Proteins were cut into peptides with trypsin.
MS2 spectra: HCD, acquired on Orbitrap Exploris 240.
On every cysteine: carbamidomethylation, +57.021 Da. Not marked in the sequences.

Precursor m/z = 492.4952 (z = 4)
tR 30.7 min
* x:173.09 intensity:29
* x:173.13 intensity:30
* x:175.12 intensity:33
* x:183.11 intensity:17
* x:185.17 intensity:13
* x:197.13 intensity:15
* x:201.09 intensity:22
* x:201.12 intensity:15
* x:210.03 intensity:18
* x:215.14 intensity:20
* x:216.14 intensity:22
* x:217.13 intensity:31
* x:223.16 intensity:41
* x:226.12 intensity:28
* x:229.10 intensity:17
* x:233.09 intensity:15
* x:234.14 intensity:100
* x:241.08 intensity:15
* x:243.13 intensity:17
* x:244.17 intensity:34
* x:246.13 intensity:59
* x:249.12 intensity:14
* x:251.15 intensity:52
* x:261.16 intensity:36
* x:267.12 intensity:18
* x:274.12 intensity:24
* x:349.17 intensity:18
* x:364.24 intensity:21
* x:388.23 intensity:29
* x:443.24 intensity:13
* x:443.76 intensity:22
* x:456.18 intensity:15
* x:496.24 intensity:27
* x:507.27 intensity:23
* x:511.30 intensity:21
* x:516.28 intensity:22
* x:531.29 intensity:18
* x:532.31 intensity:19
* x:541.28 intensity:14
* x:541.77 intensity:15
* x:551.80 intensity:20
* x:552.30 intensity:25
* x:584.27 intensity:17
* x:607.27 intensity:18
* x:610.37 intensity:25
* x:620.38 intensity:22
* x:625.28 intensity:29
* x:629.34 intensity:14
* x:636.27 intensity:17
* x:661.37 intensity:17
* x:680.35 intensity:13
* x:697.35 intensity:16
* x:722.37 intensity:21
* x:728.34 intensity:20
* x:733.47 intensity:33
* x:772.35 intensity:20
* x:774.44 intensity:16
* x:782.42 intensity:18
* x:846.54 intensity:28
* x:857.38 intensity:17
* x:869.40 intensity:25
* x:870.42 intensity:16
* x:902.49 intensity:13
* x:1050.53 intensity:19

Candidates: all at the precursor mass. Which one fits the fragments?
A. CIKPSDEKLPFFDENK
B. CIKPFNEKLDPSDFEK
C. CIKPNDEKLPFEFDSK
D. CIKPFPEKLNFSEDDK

Answer: C, CIKPNDEKLPFEFDSK. Matching the b and y ions to the spectrum gives 2 for A, 2 for B, 9 for C and 1 for D.

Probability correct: 0.99
Peak labels: 216.14 (y2-H2O), 234.14 (y2), 246.13 (a2), 274.12 (b2), 349.17 (y3), 456.18 (PNDE internal), 496.24 (y4), 607.27 (y5-H2O), 625.28 (y5), 697.35 (PNDEKL internal), 728.34 (b6), 772.35 (y6), 857.38 (b7), 869.40 (y7)